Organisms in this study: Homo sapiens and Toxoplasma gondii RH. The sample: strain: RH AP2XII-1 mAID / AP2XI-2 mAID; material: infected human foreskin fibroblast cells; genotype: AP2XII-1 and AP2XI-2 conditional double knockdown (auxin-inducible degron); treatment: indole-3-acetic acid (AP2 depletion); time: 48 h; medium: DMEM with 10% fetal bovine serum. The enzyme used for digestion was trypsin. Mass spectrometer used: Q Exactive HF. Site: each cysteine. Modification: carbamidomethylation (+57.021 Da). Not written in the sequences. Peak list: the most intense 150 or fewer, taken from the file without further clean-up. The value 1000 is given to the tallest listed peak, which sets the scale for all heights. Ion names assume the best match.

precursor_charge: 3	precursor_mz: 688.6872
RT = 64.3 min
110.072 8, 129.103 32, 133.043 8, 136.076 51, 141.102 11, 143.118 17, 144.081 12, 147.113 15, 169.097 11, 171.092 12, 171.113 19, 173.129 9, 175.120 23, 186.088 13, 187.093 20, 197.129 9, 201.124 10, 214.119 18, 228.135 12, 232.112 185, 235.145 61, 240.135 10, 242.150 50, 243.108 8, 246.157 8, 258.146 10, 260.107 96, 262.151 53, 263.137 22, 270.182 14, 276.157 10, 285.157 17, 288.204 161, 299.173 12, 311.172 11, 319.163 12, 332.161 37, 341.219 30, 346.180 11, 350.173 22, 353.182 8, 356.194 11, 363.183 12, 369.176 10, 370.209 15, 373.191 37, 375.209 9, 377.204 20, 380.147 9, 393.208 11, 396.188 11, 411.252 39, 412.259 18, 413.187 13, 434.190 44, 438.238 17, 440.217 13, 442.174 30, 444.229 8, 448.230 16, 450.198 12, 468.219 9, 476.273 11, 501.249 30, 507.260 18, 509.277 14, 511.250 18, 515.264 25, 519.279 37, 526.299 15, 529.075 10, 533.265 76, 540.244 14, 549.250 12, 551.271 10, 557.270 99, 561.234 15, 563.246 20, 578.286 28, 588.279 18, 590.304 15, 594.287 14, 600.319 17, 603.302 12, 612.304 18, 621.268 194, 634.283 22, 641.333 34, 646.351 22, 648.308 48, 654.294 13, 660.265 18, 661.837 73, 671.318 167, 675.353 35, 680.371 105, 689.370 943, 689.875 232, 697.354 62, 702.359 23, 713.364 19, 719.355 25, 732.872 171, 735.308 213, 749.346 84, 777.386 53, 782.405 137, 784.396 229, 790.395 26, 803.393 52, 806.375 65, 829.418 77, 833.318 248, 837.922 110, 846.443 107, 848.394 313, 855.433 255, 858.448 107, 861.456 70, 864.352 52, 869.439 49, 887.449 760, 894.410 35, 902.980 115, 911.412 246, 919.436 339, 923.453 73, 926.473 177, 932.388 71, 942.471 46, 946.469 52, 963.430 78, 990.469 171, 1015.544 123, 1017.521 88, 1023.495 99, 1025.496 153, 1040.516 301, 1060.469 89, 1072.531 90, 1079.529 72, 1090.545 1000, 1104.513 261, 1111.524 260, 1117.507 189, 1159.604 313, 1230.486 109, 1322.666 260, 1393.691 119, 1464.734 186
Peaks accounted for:
mz,ion
147.113,y1 +K
276.157,y2 +E
377.204,y3 +T
519.279,y5 +AA
719.355,y7 +AE
790.395,y8 +A
887.449,y9 +P
444.229,y9 2+
1015.544,y10 +K
1159.604,y12 +GS
1322.666,y13 +Y
661.837,y13 2+
1393.691,y14 +A
697.354,y14 2+
1464.734,y15 +A
732.872,y15 2+
782.405,y16 2+ +V
846.443,y17 2+ +Q
902.980,y18 2+ +I
260.107,b2 +CV
373.191,b3 +I
501.249,b4 +Q
600.319,b5 +V
129.103,y1-H2O
258.146,y2-H2O
869.439,y9-H2O
837.922,y17-NH3 2+
133.043,a1
232.112,a2
240.135,int(PAA)
242.150,int(VAA)
299.173,int(QVA)
341.219,int(VIQ)
369.176,int(PAAE)
370.209,int(QVAA)
412.259,int(IQVA)
440.217,int(PAAEA)
511.250,int(PAAEAA)
136.076,Y immonium
Possible sequences:
  CVIQVAAYGSKPAAEAATEK (0.99)
Calculated mass: 2063.0357 Da
Precursor error: +2.0 ppm
Matched intensity: 27%
Backbone bonds with an ion: 15 of 19
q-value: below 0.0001
Neutral mass: 2063.040 Da
Residues whose order the peaks leave open: C1-V2, G9-S10, A14-E15